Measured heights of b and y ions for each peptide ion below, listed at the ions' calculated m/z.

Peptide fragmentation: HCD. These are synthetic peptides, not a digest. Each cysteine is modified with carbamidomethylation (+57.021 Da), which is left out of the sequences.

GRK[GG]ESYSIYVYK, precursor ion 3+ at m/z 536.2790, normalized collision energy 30
147.113 25 y1
214.130 3 b2
286.658 3 y4 2+
293.159 8 b4 2+
310.176 63 y2
336.675 10 b5 2+
343.200 4 y5 2+
409.245 27 y3
418.206 9 b6 2+
456.268 3 b3
461.723 12 b7 2+
468.247 4 y7 2+
518.265 5 b8 2+
572.308 93 y4
585.310 20 b4
599.796 8 b9 2+
672.342 28 b5
685.392 42 y5
772.424 100 y6
775.404 11 y11 2+
835.406 14 b6
922.438 17 b7
935.487 20 y7
1022.519 9 y8
1035.522 7 b8
1198.585 4 b9

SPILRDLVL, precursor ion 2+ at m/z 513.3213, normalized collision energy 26
132.102 58 y1
185.092 25 b2
231.170 28 y2
298.176 17 b3
341.698 13 b6 2+
398.240 77 b7 2+
411.260 5 b4
421.279 3 y7 2+
447.774 61 b8 2+
469.805 39 y8 2+
567.361 11 b5
615.382 18 y5
682.388 12 b6
728.466 40 y6
795.472 100 b7
841.551 37 y7
894.541 72 b8
938.603 2 y8

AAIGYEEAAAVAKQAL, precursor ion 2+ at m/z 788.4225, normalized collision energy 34
132.102 25 y1
143.081 28 b2
203.139 12 y2
256.166 18 b3
313.187 100 b4
331.198 20 y3
459.293 57 y4
476.250 9 b5
530.330 51 y5
605.293 6 b6
629.398 15 y6
700.435 15 y7
734.336 10 b7
771.472 11 y8
805.373 11 b8
842.509 10 y9
876.410 7 b9
947.447 5 b10
971.552 7 y10
1046.515 2 b11
1100.595 11 y11
1263.658 3 y12
1320.679 9 y13

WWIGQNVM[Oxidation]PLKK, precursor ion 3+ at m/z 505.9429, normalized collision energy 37
147.113 24 y1
243.176 2 y4 2+
275.208 41 y2
316.694 1 y5 2+
366.228 2 y6 2+
373.166 31 b2
388.292 10 y3
485.345 100 y4
486.250 9 b3
487.279 3 y8 2+
515.789 11 y9 2+
543.271 9 b4
572.331 4 y10 2+
632.380 34 y5
665.371 1 y11 2+
671.330 6 b5
731.448 12 y6
785.373 4 b6
845.491 18 y7
884.441 4 b7
973.550 2 y8
1030.571 18 y9
1143.655 2 y10

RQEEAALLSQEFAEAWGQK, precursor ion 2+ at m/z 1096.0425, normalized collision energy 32
147.113 20 y1
275.171 19 y2
285.167 6 b2
332.193 100 y3
414.210 10 b3
499.767 4 b9 2+
518.272 96 y4
543.252 24 b4
589.309 68 y5
614.289 11 b5
628.318 35 b11 2+
685.326 25 b6
701.852 5 b12 2+
718.352 29 y6
737.370 7 b13 2+
789.389 19 y7
798.410 52 b7
801.892 7 b14 2+
911.495 70 b8
930.450 6 b16 2+
936.457 22 y8
958.961 11 b17 2+
998.527 22 b9
1022.990 5 b18 2+
1065.500 9 y9
1126.585 23 b10
1193.559 7 y10
1255.628 44 b11
1280.591 23 y11
1393.675 10 y12
1402.696 14 b12
1473.733 26 b13
1506.759 7 y13
1602.776 46 b14
1673.813 36 b15
1859.892 21 b16
1916.914 8 b17

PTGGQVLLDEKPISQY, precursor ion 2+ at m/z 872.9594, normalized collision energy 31
199.108 35 b2
310.140 13 y2
313.151 19 b4
397.172 15 y3
441.209 91 b5
540.278 86 b6
607.309 100 y5
653.362 55 b7
674.877 37 b13 2+
735.404 27 y6
766.446 27 b8
864.446 55 y7
881.473 27 b9
979.473 31 y8
1010.515 18 b10
1092.557 34 y9
1205.641 38 y10
1348.747 50 b13
1546.811 19 y14

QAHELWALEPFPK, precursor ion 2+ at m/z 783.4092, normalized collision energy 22
244.166 27 y2
337.162 14 b3
466.204 10 b4
488.287 36 y4
579.289 15 b5
617.329 17 y5
683.861 100 y11 2+
710.356 5 b12 2+
730.413 5 y6
765.368 21 b6
801.451 28 y7
836.405 3 b7
949.489 15 b8
987.530 26 y8
1078.532 21 b9
1100.614 19 y9
1229.656 13 y10
1322.653 6 b11
1366.715 5 y11